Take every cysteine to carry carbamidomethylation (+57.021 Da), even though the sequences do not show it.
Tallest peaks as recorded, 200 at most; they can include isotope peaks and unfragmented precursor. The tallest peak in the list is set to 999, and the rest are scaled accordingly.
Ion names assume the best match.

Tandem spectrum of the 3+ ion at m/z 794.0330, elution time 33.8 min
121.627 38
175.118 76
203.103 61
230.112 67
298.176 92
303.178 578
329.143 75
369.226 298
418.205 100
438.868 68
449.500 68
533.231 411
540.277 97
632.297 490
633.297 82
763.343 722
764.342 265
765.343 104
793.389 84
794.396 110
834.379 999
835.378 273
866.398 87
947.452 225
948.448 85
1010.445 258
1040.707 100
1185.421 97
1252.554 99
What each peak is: y1 = 175.118 | int TQ = 230.112 | y2 = 303.178 | b4-H2O = 329.143 | y3 = 418.205 | y4 = 533.231 | y5 = 632.297 | y5 isotope = 633.297 | y6 = 763.343 | y6 isotope = 764.342 | y6 2nd isotope = 765.343 | y7 = 834.379 | y7 isotope = 835.378 | y8 = 947.452 | y8 isotope = 948.448
Peptide candidates:
  GTSTQGTSTHASSTQLAMVDDQR at M+1 - 0.90
Modified residues: none
Theoretical neutral mass: 2378.0768 Da
Share of listed intensity explained: 75%
Bond coverage: 8 of 22
Protein: Frizzled-3 (FZD3, Q9NPG1)
Residues: 550-572
Precursor neutral mass: 2379.077 Da (M+1 peak)

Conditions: Organism(s): Homo sapiens. Protein cleavage by trypsin. Method used for fragmentation: HCD.